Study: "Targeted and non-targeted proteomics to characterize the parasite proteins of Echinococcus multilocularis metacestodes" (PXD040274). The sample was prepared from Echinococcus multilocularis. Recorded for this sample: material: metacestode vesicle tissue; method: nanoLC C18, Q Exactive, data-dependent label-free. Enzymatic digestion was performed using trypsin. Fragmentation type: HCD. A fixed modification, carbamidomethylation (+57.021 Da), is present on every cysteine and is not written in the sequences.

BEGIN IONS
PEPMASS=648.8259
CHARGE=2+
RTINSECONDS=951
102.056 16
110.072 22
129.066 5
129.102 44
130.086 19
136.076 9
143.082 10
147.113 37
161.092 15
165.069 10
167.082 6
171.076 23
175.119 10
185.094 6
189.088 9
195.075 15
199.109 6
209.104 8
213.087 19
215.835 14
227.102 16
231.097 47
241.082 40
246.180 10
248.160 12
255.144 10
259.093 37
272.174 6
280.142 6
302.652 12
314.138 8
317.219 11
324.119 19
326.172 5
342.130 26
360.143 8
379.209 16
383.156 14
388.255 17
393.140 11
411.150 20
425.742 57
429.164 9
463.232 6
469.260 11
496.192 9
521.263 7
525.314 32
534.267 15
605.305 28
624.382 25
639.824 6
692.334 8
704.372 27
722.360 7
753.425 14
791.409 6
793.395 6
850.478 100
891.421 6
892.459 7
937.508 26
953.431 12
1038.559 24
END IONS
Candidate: EETSPEVHAAVK (confidence 0.99)
Mass error: +1.2 ppm
Explained intensity: 74%
Backbone bonds with an ion: 10 of 11
Source protein: Heterolocus tagous nuclear ribonucleoprotein A1 (EmuJ_000806900, A0A068YB60)
Protein positions: 92-103
Species: Echinococcus multilocularis
Residues whose order the peaks leave open: none
Fragment ions: 102.056 (a1) | 110.072 (H immonium) | 129.102 (y1-H2O) | 130.086 (y1-NH3) | 143.082 (internal AA) | 147.113 (y1) | 161.092 (internal TS-CO) | 167.082 (internal SP-H2O) | 171.076 (internal TS-H2O) | 185.094 (internal SP) | 189.088 (internal TS) | 199.109 (internal PE-CO) | 209.104 (internal HA) | 227.102 (internal PE) | 231.097 (a2) | 241.082 (b2-H2O) | 246.180 (y2) | 259.093 (b2) | 280.142 (internal HAA) | 317.219 (y3) | 326.172 (internal PEV) | 342.130 (b3-H2O) | 360.143 (b3) | 379.209 (internal VHAA) | 388.255 (y4) | 425.742 (y8 2+) | 429.164 (b4-H2O) | 463.232 (internal PEVH) | 469.260 (y9 2+) | 525.314 (y5) | 534.267 (internal PEVHA) | 605.305 (internal PEVHAA) | 624.382 (y6) | 639.824 (precursor-H2O 2+) | 753.425 (y7) | 850.478 (y8) | 937.508 (y9) | 1038.559 (y10)